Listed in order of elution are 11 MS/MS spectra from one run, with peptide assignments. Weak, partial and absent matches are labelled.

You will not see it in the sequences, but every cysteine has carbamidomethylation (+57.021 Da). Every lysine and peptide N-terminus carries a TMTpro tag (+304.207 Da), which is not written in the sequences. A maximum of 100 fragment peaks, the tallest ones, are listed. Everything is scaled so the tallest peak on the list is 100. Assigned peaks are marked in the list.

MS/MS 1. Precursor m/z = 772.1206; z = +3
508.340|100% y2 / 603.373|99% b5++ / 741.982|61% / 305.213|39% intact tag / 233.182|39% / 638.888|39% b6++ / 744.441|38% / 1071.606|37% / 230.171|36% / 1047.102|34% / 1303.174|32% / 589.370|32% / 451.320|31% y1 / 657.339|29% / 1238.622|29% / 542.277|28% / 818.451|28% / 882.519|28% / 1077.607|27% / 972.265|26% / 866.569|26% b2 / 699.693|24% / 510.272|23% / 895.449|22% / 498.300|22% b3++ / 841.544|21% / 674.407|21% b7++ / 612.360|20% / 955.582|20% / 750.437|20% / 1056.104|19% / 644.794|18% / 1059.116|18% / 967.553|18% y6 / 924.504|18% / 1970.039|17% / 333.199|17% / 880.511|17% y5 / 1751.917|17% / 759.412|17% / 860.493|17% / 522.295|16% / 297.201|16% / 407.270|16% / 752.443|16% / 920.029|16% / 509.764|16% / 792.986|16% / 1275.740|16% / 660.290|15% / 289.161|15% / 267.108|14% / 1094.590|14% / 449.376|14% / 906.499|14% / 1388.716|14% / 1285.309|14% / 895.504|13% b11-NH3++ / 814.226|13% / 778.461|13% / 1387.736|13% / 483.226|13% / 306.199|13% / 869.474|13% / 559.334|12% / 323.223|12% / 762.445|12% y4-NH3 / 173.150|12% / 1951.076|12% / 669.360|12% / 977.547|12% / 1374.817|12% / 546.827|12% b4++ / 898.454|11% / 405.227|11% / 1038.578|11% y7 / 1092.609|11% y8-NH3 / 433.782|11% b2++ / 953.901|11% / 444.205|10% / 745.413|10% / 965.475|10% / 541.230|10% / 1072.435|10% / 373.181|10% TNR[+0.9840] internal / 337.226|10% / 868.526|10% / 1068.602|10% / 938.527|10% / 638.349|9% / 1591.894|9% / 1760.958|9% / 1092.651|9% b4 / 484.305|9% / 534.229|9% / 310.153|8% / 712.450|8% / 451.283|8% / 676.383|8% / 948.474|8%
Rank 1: EKEPIAASTNR[+0.9840]GK (confidence 0.70); alternatively EKEPIAASTN[+0.9840]RGK (confidence 0.30)
Source protein: Spectrin alpha chain, non-erythrocytic 1 (SPTAN1, Q13813)

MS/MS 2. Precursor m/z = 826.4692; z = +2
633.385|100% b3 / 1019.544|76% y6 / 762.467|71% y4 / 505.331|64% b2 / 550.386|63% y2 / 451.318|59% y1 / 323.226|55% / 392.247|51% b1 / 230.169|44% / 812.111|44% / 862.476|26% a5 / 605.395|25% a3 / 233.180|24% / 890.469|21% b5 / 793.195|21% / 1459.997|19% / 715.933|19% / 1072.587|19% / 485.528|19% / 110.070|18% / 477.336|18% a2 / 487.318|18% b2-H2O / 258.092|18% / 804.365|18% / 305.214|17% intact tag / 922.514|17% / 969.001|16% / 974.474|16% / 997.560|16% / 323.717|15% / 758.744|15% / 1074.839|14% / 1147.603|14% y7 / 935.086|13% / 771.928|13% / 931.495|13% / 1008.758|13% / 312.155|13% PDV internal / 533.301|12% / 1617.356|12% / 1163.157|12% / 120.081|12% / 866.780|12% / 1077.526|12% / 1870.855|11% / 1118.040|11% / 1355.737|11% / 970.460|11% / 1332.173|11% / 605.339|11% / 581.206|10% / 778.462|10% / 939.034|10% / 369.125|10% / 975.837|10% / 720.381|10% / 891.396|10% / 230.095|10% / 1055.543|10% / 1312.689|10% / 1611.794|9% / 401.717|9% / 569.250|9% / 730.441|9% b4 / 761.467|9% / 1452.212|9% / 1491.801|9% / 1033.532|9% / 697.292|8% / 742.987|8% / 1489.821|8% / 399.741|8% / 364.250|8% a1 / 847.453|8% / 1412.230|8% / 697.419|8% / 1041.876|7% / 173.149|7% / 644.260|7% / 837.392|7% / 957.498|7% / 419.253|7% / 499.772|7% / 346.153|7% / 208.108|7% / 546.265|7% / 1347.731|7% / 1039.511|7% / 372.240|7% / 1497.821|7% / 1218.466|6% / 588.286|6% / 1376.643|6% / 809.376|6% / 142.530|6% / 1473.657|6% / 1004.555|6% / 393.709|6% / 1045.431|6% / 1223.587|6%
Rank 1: SIQPCPDVK (confidence 0.99)
Source protein: Transitional endoplasmic reticulum ATPase (VCP, P55072)

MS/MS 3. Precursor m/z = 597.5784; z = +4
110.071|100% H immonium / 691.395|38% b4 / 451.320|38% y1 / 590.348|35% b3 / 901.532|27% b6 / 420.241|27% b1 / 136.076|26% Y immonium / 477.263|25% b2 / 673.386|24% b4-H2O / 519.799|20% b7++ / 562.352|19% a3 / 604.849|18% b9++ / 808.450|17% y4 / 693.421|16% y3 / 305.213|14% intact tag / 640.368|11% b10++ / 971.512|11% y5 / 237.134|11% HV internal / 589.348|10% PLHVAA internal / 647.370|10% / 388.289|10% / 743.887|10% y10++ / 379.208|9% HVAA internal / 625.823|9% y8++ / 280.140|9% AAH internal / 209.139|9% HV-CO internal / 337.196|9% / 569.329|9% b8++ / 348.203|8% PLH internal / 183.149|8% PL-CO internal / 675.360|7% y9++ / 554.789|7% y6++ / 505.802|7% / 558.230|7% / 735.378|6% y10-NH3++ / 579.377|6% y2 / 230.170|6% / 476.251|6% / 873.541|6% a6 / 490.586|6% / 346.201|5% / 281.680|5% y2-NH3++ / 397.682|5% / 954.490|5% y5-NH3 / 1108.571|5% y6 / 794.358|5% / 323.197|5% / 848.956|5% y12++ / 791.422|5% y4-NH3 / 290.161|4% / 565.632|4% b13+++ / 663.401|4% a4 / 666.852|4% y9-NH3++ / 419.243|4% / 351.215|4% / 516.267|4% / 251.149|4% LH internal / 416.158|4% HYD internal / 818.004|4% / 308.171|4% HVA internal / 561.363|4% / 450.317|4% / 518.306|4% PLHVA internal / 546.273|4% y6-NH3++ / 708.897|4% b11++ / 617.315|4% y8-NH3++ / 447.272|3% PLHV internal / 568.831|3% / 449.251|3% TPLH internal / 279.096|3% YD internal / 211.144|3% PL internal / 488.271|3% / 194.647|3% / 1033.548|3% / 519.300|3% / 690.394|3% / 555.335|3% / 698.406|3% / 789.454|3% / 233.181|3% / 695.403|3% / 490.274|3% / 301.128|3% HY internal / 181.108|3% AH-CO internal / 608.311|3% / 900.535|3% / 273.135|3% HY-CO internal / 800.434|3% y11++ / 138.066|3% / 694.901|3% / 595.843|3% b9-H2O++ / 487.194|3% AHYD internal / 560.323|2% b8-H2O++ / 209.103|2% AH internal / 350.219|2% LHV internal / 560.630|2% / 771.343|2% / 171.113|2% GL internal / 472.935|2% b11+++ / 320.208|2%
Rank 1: N[+0.9840]GLTPLHVAAHYDNQK (confidence 0.99)
Source protein: Ankyrin-2 (ANK2, Q01484)

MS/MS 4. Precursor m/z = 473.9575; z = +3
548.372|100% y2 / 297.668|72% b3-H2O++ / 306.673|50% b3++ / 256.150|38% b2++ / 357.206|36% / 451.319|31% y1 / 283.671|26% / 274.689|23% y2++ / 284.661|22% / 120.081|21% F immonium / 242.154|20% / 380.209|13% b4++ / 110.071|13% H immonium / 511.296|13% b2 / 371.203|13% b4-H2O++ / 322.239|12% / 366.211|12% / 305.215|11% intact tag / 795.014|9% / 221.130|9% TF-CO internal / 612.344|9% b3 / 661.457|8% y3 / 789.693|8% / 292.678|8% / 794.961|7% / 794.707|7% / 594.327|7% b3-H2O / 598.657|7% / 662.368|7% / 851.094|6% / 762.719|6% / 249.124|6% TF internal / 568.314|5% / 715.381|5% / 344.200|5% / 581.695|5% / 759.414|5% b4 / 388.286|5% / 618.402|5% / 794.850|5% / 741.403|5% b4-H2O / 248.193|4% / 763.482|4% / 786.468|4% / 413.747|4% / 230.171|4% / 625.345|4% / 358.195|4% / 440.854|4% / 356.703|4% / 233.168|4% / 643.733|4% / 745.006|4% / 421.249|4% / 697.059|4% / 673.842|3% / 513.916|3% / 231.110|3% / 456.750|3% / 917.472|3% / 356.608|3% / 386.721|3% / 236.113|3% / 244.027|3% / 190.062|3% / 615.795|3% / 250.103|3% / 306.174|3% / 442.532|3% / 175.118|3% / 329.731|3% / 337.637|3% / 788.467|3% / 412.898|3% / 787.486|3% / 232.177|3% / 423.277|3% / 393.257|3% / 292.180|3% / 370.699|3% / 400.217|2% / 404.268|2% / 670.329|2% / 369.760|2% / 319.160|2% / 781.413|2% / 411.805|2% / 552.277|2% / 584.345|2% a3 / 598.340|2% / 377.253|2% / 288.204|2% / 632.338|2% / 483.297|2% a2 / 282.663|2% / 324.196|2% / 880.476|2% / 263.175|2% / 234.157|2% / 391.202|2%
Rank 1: S[-18.0106]HTFLPK (confidence 0.80); alternatively SHT[-18.0106]FLPK (confidence 0.05)
Source protein: 2',3'-cyclic-nucleotide 3'-phosphodiesterase (CNP, P09543)

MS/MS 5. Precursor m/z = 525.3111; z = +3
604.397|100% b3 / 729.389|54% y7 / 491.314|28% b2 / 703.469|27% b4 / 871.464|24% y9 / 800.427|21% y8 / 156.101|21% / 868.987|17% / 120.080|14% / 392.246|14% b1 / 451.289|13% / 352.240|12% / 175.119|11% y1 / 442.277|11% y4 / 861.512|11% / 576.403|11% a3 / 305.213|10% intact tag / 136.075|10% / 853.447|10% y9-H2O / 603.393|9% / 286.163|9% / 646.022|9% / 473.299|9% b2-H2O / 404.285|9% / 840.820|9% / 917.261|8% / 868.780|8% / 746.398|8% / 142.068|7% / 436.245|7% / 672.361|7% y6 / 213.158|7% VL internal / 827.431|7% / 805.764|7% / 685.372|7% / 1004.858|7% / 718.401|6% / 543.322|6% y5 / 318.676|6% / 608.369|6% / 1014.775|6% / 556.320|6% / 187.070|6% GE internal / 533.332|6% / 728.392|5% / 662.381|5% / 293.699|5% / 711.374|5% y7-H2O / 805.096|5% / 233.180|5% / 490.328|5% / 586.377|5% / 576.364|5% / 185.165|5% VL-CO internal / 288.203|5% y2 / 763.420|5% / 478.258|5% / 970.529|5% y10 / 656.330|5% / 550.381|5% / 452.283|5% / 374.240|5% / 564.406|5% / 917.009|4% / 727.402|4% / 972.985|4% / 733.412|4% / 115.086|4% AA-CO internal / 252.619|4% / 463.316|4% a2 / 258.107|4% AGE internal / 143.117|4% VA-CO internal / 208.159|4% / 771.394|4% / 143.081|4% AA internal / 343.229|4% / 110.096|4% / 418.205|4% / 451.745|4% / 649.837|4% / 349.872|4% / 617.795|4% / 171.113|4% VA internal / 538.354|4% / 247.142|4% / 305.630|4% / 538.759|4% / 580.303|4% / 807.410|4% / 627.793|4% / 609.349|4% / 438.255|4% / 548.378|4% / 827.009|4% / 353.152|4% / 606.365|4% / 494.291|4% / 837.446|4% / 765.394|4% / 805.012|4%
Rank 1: SVLVAAGETAT[-18.0106]LR (confidence 0.75); alternatively SVLVAAGET[-18.0106]ATLR (confidence 0.10)
Source protein: Tyrosine-protein phosphatase non-receptor type substrate 1 (SIRPA, P78324)

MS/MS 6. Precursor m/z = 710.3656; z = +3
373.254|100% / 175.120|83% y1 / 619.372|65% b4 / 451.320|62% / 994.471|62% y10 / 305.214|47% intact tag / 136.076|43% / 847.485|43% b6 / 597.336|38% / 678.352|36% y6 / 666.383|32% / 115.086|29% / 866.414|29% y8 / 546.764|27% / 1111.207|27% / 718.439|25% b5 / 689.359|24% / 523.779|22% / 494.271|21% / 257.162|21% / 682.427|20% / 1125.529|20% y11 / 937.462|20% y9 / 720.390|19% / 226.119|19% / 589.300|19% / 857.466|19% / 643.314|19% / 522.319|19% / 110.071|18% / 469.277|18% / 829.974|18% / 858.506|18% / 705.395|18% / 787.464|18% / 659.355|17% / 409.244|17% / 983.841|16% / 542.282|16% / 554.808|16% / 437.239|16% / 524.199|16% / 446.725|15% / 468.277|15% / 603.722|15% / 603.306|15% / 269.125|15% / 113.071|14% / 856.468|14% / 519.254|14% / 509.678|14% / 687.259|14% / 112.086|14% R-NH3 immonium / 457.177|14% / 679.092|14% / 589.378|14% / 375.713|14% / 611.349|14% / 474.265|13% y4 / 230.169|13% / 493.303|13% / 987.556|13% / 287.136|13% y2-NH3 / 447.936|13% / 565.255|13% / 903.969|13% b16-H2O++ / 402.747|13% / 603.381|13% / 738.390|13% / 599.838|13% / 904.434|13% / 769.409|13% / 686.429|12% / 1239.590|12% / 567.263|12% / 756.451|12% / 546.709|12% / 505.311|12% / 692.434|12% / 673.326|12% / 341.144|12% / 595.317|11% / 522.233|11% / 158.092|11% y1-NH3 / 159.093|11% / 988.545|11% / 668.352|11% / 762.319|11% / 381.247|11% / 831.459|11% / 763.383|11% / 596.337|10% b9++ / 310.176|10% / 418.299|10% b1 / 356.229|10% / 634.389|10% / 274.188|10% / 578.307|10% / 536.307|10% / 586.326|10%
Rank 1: IGSGVERMGAGMGFGLER at M+1 (confidence 0.90)
Source protein: Heterogeneous nuclear ribonucleoprotein M (HNRNPM, P52272)

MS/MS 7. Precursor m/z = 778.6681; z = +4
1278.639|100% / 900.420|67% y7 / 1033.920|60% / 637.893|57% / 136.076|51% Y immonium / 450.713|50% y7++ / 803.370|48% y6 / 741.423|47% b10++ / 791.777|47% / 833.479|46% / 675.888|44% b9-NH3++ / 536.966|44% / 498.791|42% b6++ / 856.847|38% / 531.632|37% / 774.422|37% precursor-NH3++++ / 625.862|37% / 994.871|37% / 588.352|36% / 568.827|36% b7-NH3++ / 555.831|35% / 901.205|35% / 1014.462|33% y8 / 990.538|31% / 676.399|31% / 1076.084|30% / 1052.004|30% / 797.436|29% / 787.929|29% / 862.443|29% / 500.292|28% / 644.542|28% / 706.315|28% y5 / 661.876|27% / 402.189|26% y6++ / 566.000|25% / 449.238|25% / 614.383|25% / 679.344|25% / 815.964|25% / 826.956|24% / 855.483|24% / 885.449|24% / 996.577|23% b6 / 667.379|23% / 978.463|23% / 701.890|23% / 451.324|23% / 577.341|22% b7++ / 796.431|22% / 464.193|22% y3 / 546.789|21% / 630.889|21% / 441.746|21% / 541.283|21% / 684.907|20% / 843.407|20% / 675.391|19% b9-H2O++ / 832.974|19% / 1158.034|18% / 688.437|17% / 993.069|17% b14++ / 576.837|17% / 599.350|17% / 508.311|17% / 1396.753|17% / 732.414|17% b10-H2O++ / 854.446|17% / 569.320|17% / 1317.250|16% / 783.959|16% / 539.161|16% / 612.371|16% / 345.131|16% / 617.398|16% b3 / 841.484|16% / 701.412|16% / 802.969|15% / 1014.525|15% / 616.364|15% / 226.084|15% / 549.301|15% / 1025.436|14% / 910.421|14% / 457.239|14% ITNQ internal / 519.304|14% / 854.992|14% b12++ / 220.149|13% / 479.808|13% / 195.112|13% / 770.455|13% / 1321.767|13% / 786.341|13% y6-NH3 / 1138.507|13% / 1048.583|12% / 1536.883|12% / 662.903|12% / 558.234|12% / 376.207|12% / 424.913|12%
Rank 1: NVVHELR[+0.9840]ITNQVIYLNPPIEECR (confidence 0.70); alternatively NVVHELRITN[+0.9840]QVIYLNPPIEECR (confidence 0.20)
Source protein: Cytoplasmic dynein 1 heavy chain 1 (DYNC1H1, Q14204)

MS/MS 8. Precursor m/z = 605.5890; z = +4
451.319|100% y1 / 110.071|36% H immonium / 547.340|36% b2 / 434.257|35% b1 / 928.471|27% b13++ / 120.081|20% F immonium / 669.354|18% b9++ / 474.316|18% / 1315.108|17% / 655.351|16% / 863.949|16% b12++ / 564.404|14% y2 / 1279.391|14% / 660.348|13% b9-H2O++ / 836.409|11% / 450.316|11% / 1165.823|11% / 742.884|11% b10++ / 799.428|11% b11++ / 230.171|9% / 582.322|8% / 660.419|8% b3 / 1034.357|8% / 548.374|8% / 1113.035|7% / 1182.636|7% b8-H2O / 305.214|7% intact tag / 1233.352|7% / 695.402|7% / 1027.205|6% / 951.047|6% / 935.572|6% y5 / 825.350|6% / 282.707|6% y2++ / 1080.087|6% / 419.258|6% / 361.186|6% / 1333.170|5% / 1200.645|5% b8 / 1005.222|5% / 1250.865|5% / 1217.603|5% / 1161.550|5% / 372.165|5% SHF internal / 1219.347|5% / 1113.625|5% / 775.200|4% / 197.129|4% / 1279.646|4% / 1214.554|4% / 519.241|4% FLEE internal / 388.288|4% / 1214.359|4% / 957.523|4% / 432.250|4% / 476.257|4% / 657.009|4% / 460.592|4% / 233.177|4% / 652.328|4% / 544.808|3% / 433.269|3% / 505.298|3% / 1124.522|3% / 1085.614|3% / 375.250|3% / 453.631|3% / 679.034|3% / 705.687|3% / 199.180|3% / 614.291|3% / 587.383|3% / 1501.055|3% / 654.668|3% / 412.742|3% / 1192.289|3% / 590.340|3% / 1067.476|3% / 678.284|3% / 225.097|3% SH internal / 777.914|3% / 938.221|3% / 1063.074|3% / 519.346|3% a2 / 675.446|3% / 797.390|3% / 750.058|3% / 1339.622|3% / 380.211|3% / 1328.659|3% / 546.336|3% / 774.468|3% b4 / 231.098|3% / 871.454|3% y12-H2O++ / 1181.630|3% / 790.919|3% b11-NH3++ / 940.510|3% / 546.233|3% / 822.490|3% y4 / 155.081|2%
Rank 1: ELINN[-17.0265]ELSHFLEEIK (confidence 0.65); alternatively ELIN[-17.0265]NELSHFLEEIK (confidence 0.05)

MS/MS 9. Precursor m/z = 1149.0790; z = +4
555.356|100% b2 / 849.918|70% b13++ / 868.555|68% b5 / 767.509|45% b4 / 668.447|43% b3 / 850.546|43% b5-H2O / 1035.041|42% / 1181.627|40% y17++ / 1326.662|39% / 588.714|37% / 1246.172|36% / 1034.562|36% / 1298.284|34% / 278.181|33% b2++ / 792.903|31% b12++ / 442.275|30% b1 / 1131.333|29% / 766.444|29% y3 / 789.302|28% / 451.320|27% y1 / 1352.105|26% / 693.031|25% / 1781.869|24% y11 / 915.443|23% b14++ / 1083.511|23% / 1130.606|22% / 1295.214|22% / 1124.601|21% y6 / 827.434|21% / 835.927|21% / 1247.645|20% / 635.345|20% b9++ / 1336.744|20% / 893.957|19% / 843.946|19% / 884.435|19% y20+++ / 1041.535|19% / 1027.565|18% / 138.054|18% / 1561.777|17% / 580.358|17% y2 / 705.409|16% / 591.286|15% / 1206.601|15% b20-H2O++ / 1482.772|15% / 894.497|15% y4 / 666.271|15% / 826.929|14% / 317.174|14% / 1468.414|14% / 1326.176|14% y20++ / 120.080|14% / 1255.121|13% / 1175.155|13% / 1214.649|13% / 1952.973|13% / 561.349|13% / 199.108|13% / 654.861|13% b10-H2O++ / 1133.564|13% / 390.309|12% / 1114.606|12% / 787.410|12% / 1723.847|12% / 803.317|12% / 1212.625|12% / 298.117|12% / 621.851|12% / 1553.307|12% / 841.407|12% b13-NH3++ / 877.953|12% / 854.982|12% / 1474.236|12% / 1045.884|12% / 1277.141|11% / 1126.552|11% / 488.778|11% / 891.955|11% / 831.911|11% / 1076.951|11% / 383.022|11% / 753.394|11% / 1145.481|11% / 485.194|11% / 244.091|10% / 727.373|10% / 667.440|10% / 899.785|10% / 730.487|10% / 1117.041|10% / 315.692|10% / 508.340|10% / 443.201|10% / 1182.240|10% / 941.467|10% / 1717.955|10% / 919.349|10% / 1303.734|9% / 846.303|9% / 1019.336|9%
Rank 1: HLIVTPSGCGEQ[+0.9840]NMIGMTPTVIAVHYLDETEQWEK (confidence 0.65); alternatively HLIVTPSGCGEQN[+0.9840]MIGMTPTVIAVHYLDETEQWEK (confidence 0.30)
Source protein: Complement C3 (C3, P01024)

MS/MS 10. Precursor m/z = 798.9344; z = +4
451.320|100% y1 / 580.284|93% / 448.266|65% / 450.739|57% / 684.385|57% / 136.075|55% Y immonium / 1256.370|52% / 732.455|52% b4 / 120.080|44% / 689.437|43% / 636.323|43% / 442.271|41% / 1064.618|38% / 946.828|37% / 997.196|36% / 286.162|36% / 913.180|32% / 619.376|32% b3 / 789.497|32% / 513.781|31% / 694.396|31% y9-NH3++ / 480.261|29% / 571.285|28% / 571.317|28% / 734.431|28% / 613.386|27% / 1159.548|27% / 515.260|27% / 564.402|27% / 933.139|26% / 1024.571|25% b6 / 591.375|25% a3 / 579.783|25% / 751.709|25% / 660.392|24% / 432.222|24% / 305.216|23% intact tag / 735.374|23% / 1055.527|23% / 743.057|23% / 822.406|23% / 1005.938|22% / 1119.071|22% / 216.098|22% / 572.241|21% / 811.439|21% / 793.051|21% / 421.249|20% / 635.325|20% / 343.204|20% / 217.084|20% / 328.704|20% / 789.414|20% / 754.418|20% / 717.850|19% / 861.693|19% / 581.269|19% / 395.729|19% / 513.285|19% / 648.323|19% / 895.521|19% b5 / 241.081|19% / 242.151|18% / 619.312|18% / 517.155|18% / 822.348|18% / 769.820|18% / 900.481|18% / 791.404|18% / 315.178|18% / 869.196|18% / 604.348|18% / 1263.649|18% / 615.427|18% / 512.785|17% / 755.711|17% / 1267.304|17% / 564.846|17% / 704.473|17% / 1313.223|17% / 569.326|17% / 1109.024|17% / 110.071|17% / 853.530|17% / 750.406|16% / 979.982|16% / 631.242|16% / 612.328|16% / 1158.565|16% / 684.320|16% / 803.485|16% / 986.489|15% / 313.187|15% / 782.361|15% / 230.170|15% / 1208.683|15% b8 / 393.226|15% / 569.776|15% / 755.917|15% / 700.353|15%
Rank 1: TNVLYELAQYASEPSEQ[+0.9840]ELLRK at M+2 (confidence 0.40); alternatively TNVLYELAQ[+0.9840]YASEPSEQELLRK at M+2 (confidence 0.15); alternatively TNVLYELAQYASEPSEQELLRK at M+3 (confidence 0.05)

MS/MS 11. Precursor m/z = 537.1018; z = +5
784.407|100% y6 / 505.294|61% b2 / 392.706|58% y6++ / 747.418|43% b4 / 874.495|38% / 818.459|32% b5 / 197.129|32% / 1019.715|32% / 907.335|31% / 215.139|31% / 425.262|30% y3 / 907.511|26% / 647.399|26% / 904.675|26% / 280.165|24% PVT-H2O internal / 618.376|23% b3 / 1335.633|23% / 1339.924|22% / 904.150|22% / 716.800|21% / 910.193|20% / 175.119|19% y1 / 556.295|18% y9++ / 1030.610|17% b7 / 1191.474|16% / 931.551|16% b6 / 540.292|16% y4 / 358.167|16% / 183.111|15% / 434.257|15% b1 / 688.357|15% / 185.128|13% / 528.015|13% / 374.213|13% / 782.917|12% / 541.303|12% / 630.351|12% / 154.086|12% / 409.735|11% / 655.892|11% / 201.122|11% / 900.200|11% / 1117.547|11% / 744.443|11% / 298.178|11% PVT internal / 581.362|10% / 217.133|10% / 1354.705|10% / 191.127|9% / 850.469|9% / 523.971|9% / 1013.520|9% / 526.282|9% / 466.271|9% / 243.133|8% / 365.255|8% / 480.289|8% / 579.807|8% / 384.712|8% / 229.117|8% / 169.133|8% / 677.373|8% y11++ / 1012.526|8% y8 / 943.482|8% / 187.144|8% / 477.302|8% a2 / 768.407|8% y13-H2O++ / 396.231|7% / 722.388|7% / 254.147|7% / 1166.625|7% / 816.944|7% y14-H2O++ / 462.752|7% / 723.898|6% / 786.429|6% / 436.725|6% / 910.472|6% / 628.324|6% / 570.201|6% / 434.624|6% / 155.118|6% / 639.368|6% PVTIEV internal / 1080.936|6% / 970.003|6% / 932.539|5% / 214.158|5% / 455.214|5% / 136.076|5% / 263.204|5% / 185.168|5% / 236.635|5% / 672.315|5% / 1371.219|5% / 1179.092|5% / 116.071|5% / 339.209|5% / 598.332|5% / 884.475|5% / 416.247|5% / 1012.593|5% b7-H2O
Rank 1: EALEALVPVTIEVEVPFDLHR at M+1 (confidence 0.99)
Source protein: Vigilin (HDLBP, Q00341)

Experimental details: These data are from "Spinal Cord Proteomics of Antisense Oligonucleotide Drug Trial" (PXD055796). The sample analysed here came from Homo sapiens. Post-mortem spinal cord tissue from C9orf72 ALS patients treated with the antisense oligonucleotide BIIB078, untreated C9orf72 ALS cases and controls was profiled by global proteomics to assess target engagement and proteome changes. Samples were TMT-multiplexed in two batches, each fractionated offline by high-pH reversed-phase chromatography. The sample: run type: fraction series; material: spinal cord tissue; extract: high-pH reversed-phase peptide fraction; fraction: 87. Digested with trypsin. Setup: Orbitrap Astral, HCD.